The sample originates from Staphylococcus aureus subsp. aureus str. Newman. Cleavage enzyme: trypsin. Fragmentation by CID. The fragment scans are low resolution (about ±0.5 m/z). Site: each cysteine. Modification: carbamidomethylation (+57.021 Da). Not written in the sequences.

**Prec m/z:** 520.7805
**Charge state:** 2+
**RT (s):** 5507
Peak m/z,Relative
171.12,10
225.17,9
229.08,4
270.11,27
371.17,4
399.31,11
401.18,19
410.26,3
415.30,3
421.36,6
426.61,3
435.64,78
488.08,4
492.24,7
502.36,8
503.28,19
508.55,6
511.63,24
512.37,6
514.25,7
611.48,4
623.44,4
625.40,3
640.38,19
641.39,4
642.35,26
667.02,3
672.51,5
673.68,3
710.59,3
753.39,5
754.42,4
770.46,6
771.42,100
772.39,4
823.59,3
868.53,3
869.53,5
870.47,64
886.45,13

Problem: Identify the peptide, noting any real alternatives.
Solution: GLVEQLMDK(+8)
Reliability: confident, 99%

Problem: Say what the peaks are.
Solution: y6 = 771.42 | y7++ = 435.64 | y7 = 870.47 | y2 or b3 = 270.11 | y5 = 642.35 | parent-H2O++ = 511.63 | y3 = 401.18 | b6 = 640.38 | b8 = 886.45 | b4 = 399.31 | b2 = 171.12 | y4 = 514.25 | y8++ = 492.24 | b8-NH3 = 869.53 | b6 isotope = 641.39 | y6 isotope = 772.39 | b6-NH3 = 623.44 | y5-NH3 = 625.40 | b8-H2O = 868.53

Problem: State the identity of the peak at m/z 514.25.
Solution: The peak at m/z 514.25 comes from y4, that is, the last 4 residues (LMDK), charge 1+.

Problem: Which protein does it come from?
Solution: Pseudouridine synthase (NWMN_1108, A0A0H3K874), residues 157 to 165.

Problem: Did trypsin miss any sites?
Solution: The peptide contains none.

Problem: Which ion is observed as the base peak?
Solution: The peak at m/z 771.42 is y6: the last 6 residues (EQLMDK), charge 1+.